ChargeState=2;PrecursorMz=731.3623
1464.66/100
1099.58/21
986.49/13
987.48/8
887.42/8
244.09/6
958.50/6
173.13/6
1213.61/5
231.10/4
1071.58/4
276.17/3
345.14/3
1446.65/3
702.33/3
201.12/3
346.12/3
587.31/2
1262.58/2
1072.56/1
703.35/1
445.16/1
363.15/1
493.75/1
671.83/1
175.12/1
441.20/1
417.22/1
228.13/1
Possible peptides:
  TVETRDGQVINET, probability 99%
Modified residues: none | Chemical formula: C59H100N18O25 | Precursor error: -0.4 ppm | Matched intensity: 39% | Bonds covered: 8 of 12 | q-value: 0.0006 | Protein: Vimentin (VIM, P08670) | Position in protein: 446-458 | Species: Homo sapiens | Order taken from the database: T1-V2, E3-R5, G7-Q8
Peak assignments:
1464.66/100 "?"
1099.58/21 "b10"
986.49/13 "b9"
987.48/8 "?"
887.42/8 "b8"
244.09/6 "?"
958.50/6 "a9"
173.13/6 "a2"
1213.61/5 "b11"
231.10/4 "y2-H2O"
1071.58/4 "a10"
276.17/3 "?"
345.14/3 "y3-H2O"
1446.65/3 "?"
702.33/3 "b6"
201.12/3 "b2"
346.12/3 "y3-NH3"
587.31/2 "b5"
1262.58/2 "?"
1072.56/1 "?"
703.35/1 "?"
445.16/1 "?"
363.15/1 "y3"
493.75/1 "b9++"
671.83/1 "b12++"
175.12/1 "?"
441.20/1 "?"
417.22/1 "?"
228.13/1 "?"

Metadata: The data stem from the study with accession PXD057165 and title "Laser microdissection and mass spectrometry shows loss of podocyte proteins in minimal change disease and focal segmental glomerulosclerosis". Sample organism: Homo sapiens. Recorded for this sample: material: kidney glomeruli (laser-microdissected, FFPE biopsy); clinical group: control (time zero kidney transplant). The proteins were cleaved with trypsin. MS instrument: Q Exactive.